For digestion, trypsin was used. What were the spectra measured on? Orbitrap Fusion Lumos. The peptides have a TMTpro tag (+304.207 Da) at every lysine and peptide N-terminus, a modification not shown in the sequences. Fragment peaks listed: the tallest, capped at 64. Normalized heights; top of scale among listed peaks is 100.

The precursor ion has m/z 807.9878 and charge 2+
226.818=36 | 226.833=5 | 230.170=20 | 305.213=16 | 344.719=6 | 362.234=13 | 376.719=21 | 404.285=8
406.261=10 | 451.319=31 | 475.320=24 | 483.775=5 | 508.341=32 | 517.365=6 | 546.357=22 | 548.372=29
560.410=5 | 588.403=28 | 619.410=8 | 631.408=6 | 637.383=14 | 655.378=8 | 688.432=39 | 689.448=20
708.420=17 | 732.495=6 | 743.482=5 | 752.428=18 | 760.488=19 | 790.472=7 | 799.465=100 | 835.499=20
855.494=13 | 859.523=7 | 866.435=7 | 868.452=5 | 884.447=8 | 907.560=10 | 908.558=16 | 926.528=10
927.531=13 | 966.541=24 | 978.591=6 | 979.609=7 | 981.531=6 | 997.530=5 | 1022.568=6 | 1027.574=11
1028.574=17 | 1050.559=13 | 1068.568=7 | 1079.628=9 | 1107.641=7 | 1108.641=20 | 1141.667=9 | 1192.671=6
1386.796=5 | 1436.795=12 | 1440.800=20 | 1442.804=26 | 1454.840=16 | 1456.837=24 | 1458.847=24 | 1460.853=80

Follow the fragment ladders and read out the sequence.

For precursor m/z 807.9878 and charge 2+: neutral mass 1613.961 Da.

The y ions, taken from the C-terminus, build up from water plus a proton (19.018):
y1 451.319: +432.301 = K(+304.21)
y2 508.341: +57.022 = G
y3 637.383: +129.042 = E
y4 708.420: +71.037 = A
y5 855.494: +147.074 = F
y6 926.528: +71.034 = A
y7 1027.574: +101.046 = T
Taking the last y ion from MH+ leaves 587.39 = a stretch of undetermined residues

b ladder as read from the N-terminus, with a proton (1.007) as the base:
b1 362.234: +361.227 = G with the terminal +304.21
b2 475.320: +113.086 = L/I
b3 588.403: +113.083 = L/I
b4 689.448: +101.045 = T
b5 760.488: +71.040 = A
b6 907.560: +147.072 = F
b7 978.591: +71.031 = A
b8 1107.641: +129.050 = E
Gap from the last b ion to MH+ - H2O: 489.32 = possibly G + K(+304.21) (order not shown)

The matched sequence, GLLTAFAEGK, has a theoretical mass of 1613.964 Da. These steps cannot tell L from I.

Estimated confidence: 99%
Peaks accounted for: 305.213 -> tag ion, 362.234 -> b1, 451.319 -> y1, 475.320 -> b2, 508.341 -> y2, 560.410 -> a3, 588.403 -> b3, 637.383 -> y3, 689.448 -> b4, 708.420 -> y4, 732.495 -> a5, 760.488 -> b5, 855.494 -> y5, 907.560 -> b6, 926.528 -> y6, 978.591 -> b7, 1027.574 -> y7, 1107.641 -> b8